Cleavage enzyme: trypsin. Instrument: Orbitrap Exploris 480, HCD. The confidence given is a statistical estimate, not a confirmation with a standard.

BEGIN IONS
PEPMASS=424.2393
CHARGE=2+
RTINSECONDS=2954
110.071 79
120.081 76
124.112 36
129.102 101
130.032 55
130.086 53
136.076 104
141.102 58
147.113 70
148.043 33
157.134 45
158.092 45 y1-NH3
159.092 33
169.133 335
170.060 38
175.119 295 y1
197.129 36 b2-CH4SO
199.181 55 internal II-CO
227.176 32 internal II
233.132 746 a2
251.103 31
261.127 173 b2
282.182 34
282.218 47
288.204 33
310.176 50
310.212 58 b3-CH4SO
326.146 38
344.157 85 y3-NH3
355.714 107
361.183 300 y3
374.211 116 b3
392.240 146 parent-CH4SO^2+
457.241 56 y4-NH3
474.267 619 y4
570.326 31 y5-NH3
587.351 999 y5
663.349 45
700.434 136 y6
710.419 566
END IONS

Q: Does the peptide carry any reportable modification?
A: Yes, oxidation on M1.

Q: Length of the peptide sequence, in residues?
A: Number of residues: 7.

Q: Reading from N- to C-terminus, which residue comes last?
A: Arginine, written R.

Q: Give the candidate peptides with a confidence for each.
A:
1) M(+15.99)IIIGER (99%)